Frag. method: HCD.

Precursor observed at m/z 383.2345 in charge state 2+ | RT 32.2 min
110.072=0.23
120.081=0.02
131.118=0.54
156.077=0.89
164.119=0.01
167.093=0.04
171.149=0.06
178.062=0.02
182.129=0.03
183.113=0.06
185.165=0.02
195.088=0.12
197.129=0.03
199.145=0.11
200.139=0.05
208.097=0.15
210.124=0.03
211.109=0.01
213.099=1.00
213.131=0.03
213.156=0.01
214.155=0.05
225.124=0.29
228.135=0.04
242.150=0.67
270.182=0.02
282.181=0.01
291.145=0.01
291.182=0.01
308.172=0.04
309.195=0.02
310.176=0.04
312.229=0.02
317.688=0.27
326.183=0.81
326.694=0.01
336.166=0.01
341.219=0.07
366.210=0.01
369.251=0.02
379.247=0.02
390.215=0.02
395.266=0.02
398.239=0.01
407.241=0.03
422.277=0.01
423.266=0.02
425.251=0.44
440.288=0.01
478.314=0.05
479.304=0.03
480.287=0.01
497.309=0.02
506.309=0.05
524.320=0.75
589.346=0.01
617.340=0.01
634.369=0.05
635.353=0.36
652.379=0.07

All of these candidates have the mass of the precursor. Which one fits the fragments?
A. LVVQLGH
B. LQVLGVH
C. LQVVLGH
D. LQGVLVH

C
Tally of matched b and y ions: 8 for A, 8 for B, 11 for C and 6 for D.

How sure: secure, 99%
Peak identities: y1+ at 156.08, y2+ at 213.10, y3+ at 326.18, y4+ at 425.25, y4++ at 213.13, y5+ at 524.32, y6+ at 652.38, y6++ at 326.69, b2+ at 242.15, b3+ at 341.22, b4+ at 440.29, y2-H2O+ at 195.09, y3-H2O+ at 308.17, y4-H2O+ at 407.24, y6-NH3+ at 635.35, b2-NH3+ at 225.12, b4-H2O+ at 422.28, a2+ at 214.16, int. VV-CO at 171.15, int. VV at 199.15, int. QV-CO at 200.14, int. QV at 228.14, int. VLG at 270.18, int. VVL at 312.23, int. VVLG at 369.25, H immonium at 110.07